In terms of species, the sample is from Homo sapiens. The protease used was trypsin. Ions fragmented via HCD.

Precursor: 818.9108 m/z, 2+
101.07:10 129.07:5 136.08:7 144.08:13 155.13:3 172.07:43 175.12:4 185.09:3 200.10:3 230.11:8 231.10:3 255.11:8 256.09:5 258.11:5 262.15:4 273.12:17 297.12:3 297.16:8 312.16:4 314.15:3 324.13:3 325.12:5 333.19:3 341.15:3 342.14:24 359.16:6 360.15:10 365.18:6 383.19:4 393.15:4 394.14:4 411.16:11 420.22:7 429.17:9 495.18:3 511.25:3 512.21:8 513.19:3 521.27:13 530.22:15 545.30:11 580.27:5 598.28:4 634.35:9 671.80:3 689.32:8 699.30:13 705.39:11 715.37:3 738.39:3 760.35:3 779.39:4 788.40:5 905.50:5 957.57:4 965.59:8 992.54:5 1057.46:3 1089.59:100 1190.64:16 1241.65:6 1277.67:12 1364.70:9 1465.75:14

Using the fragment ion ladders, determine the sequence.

The precursor m/z of 818.9108 at charge 2+ translates to a neutral mass of 1635.807 Da.

The y ions, taken from the C-terminus, build up from water plus a proton (19.018):
y1 175.12: +156.10 = R
y2 262.15: +87.03 = S
y3 333.19: +71.04 = A
y4 420.22: +87.03 = S
y5 521.27: +101.05 = T
y6 634.35: +113.08 = L/I
y7 705.39: +71.04 = A
y9 905.50: +200.11 = possibly L/I + S, or T + V (order not shown)
y10 992.54: +87.04 = S
y11 1089.59: +97.05 = P
y12 1190.64: +101.05 = T
y13 1277.67: +87.03 = S
y14 1364.70: +87.03 = S
y15 1465.75: +101.05 = T
Last y -> MH+ (whole peptide): 171.06 = possibly G + N (order not shown)

From a start of one proton (1.007), the b ions read from the N-terminal end:
b? 172.07: +171.06 = possibly G + N (order not shown)
b? 273.12: +101.05 = T
b? 360.15: +87.03 = S

Partial sequence: {171.06}TSSTPS{200.11}ALTSASR. L is written for L/I.

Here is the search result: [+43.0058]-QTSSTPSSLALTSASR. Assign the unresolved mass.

- [+43.0058]-Q: calculated 171.064, observed 171.06
- SL: calculated 200.116, observed 200.11
Whole peptide: calculated 1635.806 Da, measured 1635.807.

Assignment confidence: almost certain
Ions assigned: 101.07 (immonium Q) | 144.08 (a1) | 172.07 (b1) | 175.12 (y1) | 185.09 (internal PS) | 255.11 (b2-H2O) | 256.09 (b2-NH3) | 262.15 (y2) | 273.12 (b2) | 333.19 (y3) | 342.14 (b3-H2O) | 360.15 (b3) | 420.22 (y4) | 429.17 (b4-H2O) | 521.27 (y5) | 530.22 (b5-H2O) | 545.30 (y11^2+) | 634.35 (y6) | 705.39 (y7) | 905.50 (y9) | 992.54 (y10) | 1089.59 (y11) | 1190.64 (y12) | 1277.67 (y13) | 1364.70 (y14) | 1465.75 (y15)